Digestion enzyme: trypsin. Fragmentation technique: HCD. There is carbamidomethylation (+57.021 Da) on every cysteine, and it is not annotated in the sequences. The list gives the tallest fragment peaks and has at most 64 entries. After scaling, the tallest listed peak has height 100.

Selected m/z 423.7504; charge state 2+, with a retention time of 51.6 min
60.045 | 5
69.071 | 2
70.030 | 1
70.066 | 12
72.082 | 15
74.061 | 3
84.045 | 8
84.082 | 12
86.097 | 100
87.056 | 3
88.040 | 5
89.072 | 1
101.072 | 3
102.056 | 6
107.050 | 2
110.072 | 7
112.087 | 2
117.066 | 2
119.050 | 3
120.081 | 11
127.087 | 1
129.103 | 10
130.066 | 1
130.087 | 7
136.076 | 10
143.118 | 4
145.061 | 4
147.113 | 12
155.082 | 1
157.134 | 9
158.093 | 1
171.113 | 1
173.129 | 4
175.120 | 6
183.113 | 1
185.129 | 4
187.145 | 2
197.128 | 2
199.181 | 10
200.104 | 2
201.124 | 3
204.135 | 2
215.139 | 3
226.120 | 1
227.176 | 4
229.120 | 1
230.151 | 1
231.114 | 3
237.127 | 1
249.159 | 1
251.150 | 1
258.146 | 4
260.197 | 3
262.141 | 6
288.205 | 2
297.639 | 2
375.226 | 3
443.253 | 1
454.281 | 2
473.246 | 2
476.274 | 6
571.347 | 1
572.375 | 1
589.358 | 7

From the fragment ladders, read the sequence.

Since the precursor at m/z 423.7504 has charge 2+, its neutral mass is 845.486 Da.

Beginning at water plus a proton (19.018), read the y ions from the C-terminus:
y1 147.113: +128.095 = K
y2 262.141: +115.028 = D
y3 375.226: +113.085 = L/I
y4 476.274: +101.048 = T
y5 589.358: +113.084 = L/I
Step from the last y ion to MH+: 257.14 = possibly A + W, or E + K, or R + T (order not shown)

Reading the b ions from the N-terminus, with a proton (1.007) as the start:
b2 145.061: +144.054 = possibly G + S (order not shown)
b3 258.146: +113.085 = L/I

These singly charged ions give only part of the sequence: [gap 144.054]LLTLDK. Leu and Ile weigh the same, so both are written L.

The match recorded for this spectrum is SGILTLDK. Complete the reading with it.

- SG: calculated 144.053, observed 144.054
Total: 845.486 Da calculated, 845.486 Da from the precursor.

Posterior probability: 0.99
Matched peaks: y1 147.113, y2 262.141, y3 375.226, y4 476.274, y5 589.358, b2 145.061, b3 258.146, y1-H2O 129.103, y1-NH3 130.087, y5-H2O 571.347, a1 60.045, a2 117.066, a3 230.151, internal GI-CO 143.118, internal GI 171.113, internal LT-CO 187.145, internal LT-H2O 197.128, internal IL-CO 199.181, internal LD-CO 201.124, internal LT 215.139, internal IL 227.176, internal LD 229.120, internal LTLD 443.253, immonium T 74.061, immonium K-NH3 84.082, immonium L/I 86.097, immonium D 88.040